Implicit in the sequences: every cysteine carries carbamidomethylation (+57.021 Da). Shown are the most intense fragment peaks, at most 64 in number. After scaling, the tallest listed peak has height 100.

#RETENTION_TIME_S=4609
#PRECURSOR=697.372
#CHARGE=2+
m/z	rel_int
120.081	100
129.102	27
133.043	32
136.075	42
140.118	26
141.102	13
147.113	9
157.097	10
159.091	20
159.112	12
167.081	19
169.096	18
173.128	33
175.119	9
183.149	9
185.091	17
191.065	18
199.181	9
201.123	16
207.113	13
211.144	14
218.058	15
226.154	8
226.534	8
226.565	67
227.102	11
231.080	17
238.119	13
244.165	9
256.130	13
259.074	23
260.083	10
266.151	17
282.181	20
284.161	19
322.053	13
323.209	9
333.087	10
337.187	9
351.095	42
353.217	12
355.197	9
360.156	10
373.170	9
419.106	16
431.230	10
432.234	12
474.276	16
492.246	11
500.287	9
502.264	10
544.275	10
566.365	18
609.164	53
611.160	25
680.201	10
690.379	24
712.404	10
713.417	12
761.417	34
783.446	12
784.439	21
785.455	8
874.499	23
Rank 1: FSDGLIAPDFLAK, probability 90%
Chemical formula: C66H100N14O19
Intensity explained: 22%
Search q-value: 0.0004
Precursor neutral mass: 1392.729 Da
Residues the ladder does not order: F1-L5, P8-A12
Peaks accounted for: 147.113 y1 | 690.379 y6 | 761.417 y7 | 874.499 y8 | 129.102 y1-18 | 201.123 y2-17 | 337.187 y6-17^2 | 207.113 a2 | 120.081 imm. F

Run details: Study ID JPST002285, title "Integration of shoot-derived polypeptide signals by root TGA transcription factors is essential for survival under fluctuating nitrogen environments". Sample source (organism): Arabidopsis thaliana. Protein digestion was performed with trypsin. Instrument used: Orbitrap Exploris 480. Fragmentation used: HCD.